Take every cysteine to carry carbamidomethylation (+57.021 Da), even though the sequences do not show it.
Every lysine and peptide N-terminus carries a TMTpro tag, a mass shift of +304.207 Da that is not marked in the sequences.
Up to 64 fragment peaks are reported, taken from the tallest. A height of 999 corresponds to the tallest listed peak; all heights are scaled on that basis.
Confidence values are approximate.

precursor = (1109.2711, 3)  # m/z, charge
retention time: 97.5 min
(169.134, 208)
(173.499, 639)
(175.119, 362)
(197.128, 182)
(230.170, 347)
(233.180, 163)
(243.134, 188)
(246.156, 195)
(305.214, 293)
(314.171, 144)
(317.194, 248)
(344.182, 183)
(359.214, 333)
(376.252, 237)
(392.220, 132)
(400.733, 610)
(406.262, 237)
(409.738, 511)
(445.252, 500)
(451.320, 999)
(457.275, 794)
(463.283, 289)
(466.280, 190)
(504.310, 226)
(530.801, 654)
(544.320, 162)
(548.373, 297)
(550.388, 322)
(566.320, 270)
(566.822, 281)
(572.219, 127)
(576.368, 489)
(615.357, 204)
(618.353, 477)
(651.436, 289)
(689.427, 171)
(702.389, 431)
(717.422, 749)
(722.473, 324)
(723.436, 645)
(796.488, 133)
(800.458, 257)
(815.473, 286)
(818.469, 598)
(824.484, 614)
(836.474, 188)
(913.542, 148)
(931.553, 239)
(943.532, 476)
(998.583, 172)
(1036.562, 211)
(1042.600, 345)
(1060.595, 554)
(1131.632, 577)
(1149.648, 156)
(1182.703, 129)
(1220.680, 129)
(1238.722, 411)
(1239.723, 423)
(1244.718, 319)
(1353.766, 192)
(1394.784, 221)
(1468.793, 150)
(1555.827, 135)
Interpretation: AQNVTLEAILQNATSDNPVVQLSAVQAAR (prob. 99%)
Mods: only the fixed ones; Elemental formula: C136[13C]7H242N40[15N]2O48; Calculated mass: 3324.7962 Da; Cleavages seen: 20 of 28; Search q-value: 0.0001; Protein: Importin subunit alpha (Kpna3, Q56R18); Species: Rattus norvegicus; Neutral mass: 3324.791 Da; Residues whose order the peaks leave open: L10-N17, P18-V19
Peak annotations:
- 717.422: b4
- 818.469: b5
- 1131.632: b8
- 1060.595: b7
- 445.252: y4
- 618.353: b3
- 943.532: y9
- 702.389: y7
- 1239.723: y12 iso1
- 1238.722: y12
- 175.119: y1
- 1042.600: y10
- 1244.718: b9
- 305.214: cleaved tag
- 815.473: y8
- 800.458: b5-H2O
- 317.194: y3
- 931.553: b6
- 376.252: b1
- 504.310: b2
- 615.357: y6
- 246.156: y2
- 344.182: internal TLE
- 689.427: a4
- 544.320: y5
- 913.542: b6-H2O
- 314.171: internal LEA
Further peaks fit a co-eluting peptide: TGLFTPDLAFEATVK (2+, m/z 1109.63): y1 451.320, b2 463.283, y2 550.388, b3 576.368, y3 651.436, y4 722.473, b4 723.436, b5 824.484, y6 998.583, b7 1036.562, b8 1149.648, y8 1182.703, b9 1220.680, y10 1394.784

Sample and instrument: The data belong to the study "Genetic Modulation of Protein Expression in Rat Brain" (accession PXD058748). Species sampled: Rattus norvegicus. Recorded for this sample: material: whole brain. Digestion was done with trypsin. Acquisition: HCD on Orbitrap Fusion.